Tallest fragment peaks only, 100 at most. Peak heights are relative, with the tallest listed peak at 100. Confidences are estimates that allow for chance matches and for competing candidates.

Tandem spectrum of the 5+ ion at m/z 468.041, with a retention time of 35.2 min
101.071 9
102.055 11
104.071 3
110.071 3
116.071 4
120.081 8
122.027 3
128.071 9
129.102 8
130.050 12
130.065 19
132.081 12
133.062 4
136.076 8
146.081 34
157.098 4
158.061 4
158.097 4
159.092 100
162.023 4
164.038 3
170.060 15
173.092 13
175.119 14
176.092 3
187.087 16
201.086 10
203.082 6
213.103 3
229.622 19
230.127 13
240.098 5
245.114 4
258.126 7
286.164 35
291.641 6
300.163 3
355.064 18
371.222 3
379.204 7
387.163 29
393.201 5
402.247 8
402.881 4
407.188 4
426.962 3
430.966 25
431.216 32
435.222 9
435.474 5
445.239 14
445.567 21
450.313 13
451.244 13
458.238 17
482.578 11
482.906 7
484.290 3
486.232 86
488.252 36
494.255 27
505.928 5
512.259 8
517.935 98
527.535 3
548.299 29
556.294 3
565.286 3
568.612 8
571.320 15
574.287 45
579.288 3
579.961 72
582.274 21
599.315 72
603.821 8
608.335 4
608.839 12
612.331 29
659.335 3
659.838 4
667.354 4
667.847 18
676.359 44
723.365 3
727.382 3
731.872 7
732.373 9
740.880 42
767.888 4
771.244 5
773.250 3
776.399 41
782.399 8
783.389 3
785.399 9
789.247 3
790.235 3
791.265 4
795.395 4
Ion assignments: Q immonium = 101.07 | E immonium = 102.06 | Y immonium = 136.08 | W immonium = 159.09 | internal-AE-CO = 173.09 | y1 = 175.12 | internal-AE = 201.09 | internal-WA = 258.13 | b5++ = 300.16 | b3 = 387.16 | b6++ = 393.20 | y6++ = 402.25 | y10+++ = 451.24 | a4 = 458.24 | internal-DRVI = 484.29 | b4 = 486.23 | y11+++ = 494.26 | y12+++ = 517.94 | y8++ = 548.30 | a5 = 571.32 | y13+++ = 579.96 | b5 = 599.32 | y9-NH3++ = 603.82 | y9++ = 612.33 | y10-H2O++ = 667.35 | y10-NH3++ = 667.85 | y10++ = 676.36 | y11-H2O++ = 731.87 | y11-NH3++ = 732.37 | y11++ = 740.88 | y12-NH3++ = 767.89 | y12++ = 776.40 | b6 = 785.40
Leading candidate: DDRVIWAEQQYEKERSKR
Probability: 0.99
PTMs: none | Calculated monoisotopic mass: 2335.1669 Da | Matched intensity: 57% | Bonds covered: 10 of 17 | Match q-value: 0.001 | Protein match: Neuroendocrine convertase 1 (PCSK1, P29120) | Protein positions: 93-110 | Species: Homo sapiens | Neutral mass: 2335.169 Da

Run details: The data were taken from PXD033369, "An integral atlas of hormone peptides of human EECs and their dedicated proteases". Biological source: Homo sapiens. Experimental condition: genotype: CPE knockout. No protease was added before measurement. Run on Orbitrap Exploris 480.